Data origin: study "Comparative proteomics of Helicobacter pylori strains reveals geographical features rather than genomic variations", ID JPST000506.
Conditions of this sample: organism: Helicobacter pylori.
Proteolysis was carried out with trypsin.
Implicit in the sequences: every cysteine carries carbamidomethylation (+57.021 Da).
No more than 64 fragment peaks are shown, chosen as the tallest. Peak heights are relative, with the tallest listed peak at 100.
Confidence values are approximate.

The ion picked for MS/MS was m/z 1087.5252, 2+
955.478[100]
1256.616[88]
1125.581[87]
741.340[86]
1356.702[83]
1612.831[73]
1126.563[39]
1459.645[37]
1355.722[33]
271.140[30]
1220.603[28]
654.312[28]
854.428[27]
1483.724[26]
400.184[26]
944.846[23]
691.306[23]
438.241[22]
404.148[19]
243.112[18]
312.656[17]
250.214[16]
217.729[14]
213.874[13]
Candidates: {"AAQEYGAQVMGITISSEQYK": "99%"}
Modifications: none | Chemical formula: C94H148N24O33S | Precursor mass error: -0.1 ppm | Backbone bonds with an ion: 10 of 19 | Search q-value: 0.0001 | Precursor neutral mass: 2173.036 Da
Peak identities:
955.478[100] y8+
1256.616[88] y11+
1125.581[87] y10+
741.340[86] y6+
1356.702[83] unknown
1612.831[73] unknown
1126.563[39] unknown
1459.645[37] unknown
1355.722[33] unknown
271.140[30] b3+
1220.603[28] unknown
654.312[28] y5+
854.428[27] y7+
1483.724[26] y13+
400.184[26] b4+
944.846[23] unknown
691.306[23] b7+
438.241[22] y3+
404.148[19] unknown
243.112[18] unknown
312.656[17] unknown
250.214[16] unknown
217.729[14] unknown
213.874[13] unknown